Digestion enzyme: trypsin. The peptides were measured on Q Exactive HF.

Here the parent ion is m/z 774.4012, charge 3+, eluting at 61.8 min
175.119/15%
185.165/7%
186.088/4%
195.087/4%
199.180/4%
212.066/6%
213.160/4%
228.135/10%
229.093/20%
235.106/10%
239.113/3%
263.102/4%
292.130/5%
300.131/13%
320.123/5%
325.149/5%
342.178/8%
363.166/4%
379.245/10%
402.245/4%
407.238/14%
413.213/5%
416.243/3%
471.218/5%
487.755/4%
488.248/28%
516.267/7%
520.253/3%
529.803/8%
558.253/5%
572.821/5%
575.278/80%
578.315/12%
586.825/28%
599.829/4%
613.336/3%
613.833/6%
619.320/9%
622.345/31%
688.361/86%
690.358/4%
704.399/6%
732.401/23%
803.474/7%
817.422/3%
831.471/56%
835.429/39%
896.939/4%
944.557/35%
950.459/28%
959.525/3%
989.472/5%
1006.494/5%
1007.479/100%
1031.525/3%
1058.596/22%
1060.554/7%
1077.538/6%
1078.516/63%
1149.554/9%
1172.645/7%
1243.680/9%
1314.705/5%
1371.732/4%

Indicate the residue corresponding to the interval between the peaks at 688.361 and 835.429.
Peak-to-peak difference 147.068; matches phenylalanine (F), residue mass 147.068.

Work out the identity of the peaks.
y9 1007.479, y6 688.361, y5 575.278, y10 1078.516, b8 831.471, y7 835.429, b9 944.557, b12++ 622.345, y8 950.459, y4 488.248, b11++ 586.825, b7 732.401, b10 1058.596, int. NN 229.093, y1 175.119, b4 407.238, int. NNA 300.131, b11-NH3++ 578.315, int. N[+0.9840]F-CO 235.106, a4 379.245, int. IN 228.135, b12 1243.680, y11 1149.554, b6 619.320, b10++ 529.803, int. INN 342.178, a2 185.165, b11 1172.645, a8 803.474, b12-NH3++ 613.833, y9-H2O 989.472, y5-NH3 558.253, y4-NH3 471.218, b13 1314.705, int. GN[+0.9840]F 320.123, int. INNA 413.213, int. NA 186.088, b14 1371.732, b2 213.160, int. GH 195.087, int. N[+0.9840]F 263.102, b16++ 817.422, b12-H2O++ 613.336, b8++ 416.243

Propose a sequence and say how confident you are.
{"VIGHPDIVINNAAGN[+0.9840]FISPSER": "99%"}

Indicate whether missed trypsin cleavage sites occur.
No, none.